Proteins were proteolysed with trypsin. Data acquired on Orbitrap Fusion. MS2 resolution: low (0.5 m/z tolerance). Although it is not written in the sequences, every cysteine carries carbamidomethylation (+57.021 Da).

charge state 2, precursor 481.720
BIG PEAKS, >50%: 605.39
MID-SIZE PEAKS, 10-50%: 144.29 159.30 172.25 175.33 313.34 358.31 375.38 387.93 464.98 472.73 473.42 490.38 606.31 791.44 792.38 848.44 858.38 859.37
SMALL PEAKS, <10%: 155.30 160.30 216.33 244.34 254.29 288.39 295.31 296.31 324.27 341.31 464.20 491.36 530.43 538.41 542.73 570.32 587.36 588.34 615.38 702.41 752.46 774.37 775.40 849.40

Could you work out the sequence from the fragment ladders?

Precursor m/z 481.720, charge 2+, neutral mass 961.425 Da.

y series from the C-terminal end, starting value H2O + H+ (19.018):
y1 175.33: +156.31 = R
y2 288.39: +113.06 = L/I
y3 375.38: +86.99 = S
y4 490.38: +115.00 = D
y5 605.39: +115.01 = D
y6 791.44: +186.05 = W
y7 848.44: +57.00 = G
Beyond the last y ion, up to the whole peptide (MH+): 113.99 = N

Beginning at a proton (1.007), read the b ions from the N-terminus:
b2 172.25: +171.24 = possibly G + N
b3 358.31: +186.06 = W

The matching peptide is NGWDDSLR; 961.425 Da is its calculated mass. The ladders do not distinguish L from I.

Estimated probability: 99%
Peak annotations:
175.33 y(1)
288.39 y(2)
375.38 y(3)
490.38 y(4)
605.39 y(5)
791.44 y(6)
848.44 y(7)
172.25 b(2)
358.31 b(3)
587.36 y(5)-H2O
774.37 y(6)-NH3
155.30 b(2)-NH3
341.31 b(3)-NH3
570.32 b(5)-H2O
144.29 a(2)
472.73 precursor-H2O²⁺
159.30 immonium W
491.36 y(4) M+1
606.31 y(5) M+1
775.40 y(6)-NH3 M+1
792.38 y(6) M+1
849.40 y(7) M+1